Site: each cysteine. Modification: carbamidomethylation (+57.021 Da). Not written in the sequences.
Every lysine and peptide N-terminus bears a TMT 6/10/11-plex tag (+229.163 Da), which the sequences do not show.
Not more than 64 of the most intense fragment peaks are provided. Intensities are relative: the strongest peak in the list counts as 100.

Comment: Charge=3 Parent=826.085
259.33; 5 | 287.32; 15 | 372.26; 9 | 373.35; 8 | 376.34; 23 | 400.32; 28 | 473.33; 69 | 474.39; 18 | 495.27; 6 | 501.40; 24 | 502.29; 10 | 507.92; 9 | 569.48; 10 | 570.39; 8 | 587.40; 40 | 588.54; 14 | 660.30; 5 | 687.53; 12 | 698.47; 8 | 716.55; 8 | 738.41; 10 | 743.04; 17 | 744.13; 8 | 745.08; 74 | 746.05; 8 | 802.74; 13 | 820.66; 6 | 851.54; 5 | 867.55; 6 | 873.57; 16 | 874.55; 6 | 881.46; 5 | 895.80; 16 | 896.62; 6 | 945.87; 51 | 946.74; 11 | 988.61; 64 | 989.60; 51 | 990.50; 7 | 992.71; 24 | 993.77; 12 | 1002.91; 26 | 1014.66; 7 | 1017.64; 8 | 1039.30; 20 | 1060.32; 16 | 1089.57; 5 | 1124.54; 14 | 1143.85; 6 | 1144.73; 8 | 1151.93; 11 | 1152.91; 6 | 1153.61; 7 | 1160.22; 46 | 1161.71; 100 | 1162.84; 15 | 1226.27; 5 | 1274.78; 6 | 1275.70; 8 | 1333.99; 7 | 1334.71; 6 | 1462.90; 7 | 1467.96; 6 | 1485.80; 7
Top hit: no reliable match
Observed mass: 2475.233 Da

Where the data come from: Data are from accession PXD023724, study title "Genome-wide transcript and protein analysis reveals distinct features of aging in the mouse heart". The specimen is from Mus musculus. Sample details: strain: Diversity Outbred; material: heart; mixed in run: 10 mice of ages 6, 12 and 18 months, both sexes. The digest was prepared with trypsin. How were the spectra acquired? On Orbitrap Fusion, using CID. The fragment scans are low resolution (about ±0.5 m/z).